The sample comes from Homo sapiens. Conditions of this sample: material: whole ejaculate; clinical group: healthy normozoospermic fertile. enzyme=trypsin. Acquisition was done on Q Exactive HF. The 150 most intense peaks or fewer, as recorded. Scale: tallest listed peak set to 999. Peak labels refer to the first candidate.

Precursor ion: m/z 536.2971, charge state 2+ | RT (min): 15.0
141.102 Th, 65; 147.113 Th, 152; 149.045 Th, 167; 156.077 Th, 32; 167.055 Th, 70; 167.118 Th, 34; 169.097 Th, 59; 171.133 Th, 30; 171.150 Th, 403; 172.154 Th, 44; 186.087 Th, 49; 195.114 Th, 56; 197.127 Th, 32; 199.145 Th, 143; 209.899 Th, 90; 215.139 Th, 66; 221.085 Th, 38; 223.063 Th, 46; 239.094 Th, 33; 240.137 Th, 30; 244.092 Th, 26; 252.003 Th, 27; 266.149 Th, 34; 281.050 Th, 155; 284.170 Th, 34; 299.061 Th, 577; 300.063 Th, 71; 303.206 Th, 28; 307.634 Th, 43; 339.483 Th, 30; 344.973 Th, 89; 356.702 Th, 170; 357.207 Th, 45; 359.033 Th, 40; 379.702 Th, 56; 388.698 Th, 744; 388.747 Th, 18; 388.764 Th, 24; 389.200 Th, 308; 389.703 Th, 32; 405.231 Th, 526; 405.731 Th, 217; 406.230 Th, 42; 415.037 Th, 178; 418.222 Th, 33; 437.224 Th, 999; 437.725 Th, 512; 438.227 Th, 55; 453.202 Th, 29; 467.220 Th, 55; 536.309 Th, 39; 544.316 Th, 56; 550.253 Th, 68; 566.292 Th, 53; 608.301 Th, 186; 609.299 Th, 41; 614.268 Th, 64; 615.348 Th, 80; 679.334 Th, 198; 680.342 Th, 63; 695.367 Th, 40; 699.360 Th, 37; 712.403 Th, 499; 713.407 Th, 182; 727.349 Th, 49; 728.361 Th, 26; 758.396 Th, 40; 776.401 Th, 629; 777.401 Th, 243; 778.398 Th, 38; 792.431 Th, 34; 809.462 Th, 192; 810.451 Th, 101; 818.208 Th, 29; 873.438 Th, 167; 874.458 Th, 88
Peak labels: 147.11: y_1 +K, 608.30: y_5, 679.33: y_6 +A, 776.40: y_7 +P, 388.70: y_7++, 873.44: y_8 +P, 437.22: y_8++, 199.15: b_2 +VV, 758.40: y_7-H2O, 356.70: y_7-CH4SO++, 379.70: y_7-H2O++, 171.15: a_2, 141.10: int. PA-CO, 169.10: int. PA, 197.13: int. VP, 266.15: int. PPA, 467.22: int. PPASN, 172.15: a_2 iso1, 357.21: y_7-CH4SO++ iso1, 389.20: y_7++ iso1, 389.70: y_7++ iso2, 437.73: y_8++ iso1, 438.23: y_8++ iso2, 680.34: y_6 iso1, 777.40: y_7 iso1, 778.40: y_7 iso2
Candidate: VVPPASNM[Oxidation]LK (prob. 99%)
Elemental formula: C47H82N12O14S; Calculated mass: 1070.5794 Da; Cleavages seen: 5 of 9; Precursor neutral mass: 1070.580 Da; Stretches of unproven order: S6-L9